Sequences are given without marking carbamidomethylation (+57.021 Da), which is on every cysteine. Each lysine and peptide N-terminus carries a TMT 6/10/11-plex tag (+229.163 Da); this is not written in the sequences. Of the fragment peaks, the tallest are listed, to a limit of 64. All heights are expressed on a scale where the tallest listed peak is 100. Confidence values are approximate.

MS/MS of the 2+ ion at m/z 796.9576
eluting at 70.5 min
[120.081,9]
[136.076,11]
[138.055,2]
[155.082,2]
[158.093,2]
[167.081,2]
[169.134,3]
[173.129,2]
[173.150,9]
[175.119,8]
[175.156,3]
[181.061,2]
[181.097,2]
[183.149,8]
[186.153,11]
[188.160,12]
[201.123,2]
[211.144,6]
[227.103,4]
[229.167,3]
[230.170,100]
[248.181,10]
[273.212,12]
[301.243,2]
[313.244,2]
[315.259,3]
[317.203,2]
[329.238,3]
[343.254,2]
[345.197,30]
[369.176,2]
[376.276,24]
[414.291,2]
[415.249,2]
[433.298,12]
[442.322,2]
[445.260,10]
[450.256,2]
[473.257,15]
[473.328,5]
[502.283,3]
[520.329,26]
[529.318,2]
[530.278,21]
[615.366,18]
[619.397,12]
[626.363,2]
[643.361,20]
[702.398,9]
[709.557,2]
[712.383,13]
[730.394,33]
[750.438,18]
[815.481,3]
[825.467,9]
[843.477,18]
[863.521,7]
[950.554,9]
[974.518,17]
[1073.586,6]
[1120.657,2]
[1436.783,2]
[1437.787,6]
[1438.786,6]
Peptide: DQGLSIMVSGK
Assignment confidence: confident
Other possibilities: nothing close
PTMs: only the fixed ones; Elemental formula: C63[13C]8H123N15[15N]2O21S; Theoretical neutral mass: 1591.9009 Da; Error: -0.2 ppm; Matched intensity: 73%; Backbone bonds with an ion: 10 of 10; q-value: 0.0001; Observed mass: 1591.901 Da; Order not fixed by the main ion series: none
Ions assigned: intact tag at 230.170, b5 at 730.394, b1 at 345.197, y3 at 520.329, y1 at 376.276, b3 at 530.278, b4 at 643.361, y5 at 750.438, b6 at 843.477, a4 at 615.366, b7 at 974.518, b2 at 473.257, b5-H2O at 712.383, y2 at 433.298, y4 at 619.397, a2 at 445.260, a5 at 702.398, y7 at 950.554, b6-H2O at 825.467, y6 at 863.521, b8 at 1073.586, a3 at 502.283, a6 at 815.481, internal-LS at 201.123, internal-LS-CO at 173.129, y9 at 1120.657, a1 at 317.203

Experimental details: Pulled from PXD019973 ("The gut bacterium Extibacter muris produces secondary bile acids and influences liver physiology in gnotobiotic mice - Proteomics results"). Sampled organism(s): Mus musculus. Liver lysed in urea/CHAPS buffer, desalted, TMT-10-plex labelled; nano-UPLC (C18, 150 min gradient) on Q Exactive HF; search against mouse UniProt in ProteomeDiscoverer 2.2. Sample conditions: material: liver. The protease here was trypsin. Run on Q Exactive HF.